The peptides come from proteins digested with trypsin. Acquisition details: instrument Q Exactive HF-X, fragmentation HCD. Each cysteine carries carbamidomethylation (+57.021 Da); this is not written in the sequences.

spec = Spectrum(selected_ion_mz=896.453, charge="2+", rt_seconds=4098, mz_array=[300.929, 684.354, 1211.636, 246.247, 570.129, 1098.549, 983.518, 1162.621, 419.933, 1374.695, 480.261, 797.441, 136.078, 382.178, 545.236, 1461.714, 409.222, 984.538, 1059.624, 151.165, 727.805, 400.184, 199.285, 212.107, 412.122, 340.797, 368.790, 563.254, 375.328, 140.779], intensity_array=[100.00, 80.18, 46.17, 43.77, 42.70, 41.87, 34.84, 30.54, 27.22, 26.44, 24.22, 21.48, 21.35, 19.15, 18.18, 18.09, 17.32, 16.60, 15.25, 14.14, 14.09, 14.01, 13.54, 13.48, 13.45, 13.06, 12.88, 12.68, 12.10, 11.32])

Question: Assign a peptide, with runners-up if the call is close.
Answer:
* ASATSYLDWIGFAFSR 99%

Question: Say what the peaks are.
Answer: y3 = 409.222, y4 = 480.261, y6 = 684.354, y7 = 797.441, y8 = 983.518, y9 = 1098.549, y10 = 1211.636, y11 = 1374.695, y12 = 1461.714, b3-H2O = 212.107, b5-H2O = 400.184, b6-H2O = 563.254, Y immonium = 136.078